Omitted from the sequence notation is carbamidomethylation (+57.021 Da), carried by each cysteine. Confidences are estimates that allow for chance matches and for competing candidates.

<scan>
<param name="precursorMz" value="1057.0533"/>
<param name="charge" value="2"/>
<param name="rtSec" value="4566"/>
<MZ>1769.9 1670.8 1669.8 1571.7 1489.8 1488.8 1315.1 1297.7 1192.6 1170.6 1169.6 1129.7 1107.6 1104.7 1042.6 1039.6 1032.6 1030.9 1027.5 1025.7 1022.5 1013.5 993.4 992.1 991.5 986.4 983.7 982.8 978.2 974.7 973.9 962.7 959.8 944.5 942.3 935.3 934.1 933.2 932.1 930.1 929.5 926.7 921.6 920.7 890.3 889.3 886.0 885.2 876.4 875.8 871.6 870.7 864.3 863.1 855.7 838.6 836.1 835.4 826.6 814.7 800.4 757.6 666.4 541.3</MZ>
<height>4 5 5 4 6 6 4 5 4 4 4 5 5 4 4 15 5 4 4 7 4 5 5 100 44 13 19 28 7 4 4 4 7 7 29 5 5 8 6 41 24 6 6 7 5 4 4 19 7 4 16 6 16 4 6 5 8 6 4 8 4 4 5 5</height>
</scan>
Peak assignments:
944.5: y9
1192.6: y11
1488.8: y14
929.5: y18^2
986.4: y19^2
1022.5: b11
1169.6: b12
1297.7: b13
1669.8: b17
885.2: b18^2
942.3: b19^2
991.5: b20^2
933.2: b19-H2O^2
1170.6: b12 iso1
1489.8: y14 iso1
1670.8: b17 iso1
Assignment: AAIPSANPAKTM[Oxidation]QGSEVVNVL (99%)
Elemental formula: C90H153N25O31S
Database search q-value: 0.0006
Taxon: Homo sapiens
Observed mass: 2112.092 Da
Cleavage: one end was not made by the enzyme

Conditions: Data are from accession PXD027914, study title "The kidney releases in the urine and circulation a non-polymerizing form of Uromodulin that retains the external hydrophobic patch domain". This sample is of Homo sapiens origin. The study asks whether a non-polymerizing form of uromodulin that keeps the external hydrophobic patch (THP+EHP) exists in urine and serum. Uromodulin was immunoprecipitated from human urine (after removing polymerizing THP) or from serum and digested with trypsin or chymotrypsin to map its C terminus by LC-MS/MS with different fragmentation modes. Sample details: method: Orbitrap Fusion Lumos, chymotrypsin digest, CID. The peptides come from proteins digested with chymotrypsin. Precursor fragmentation: CID. Fragments were measured at unit resolution, so match them within 0.5 m/z.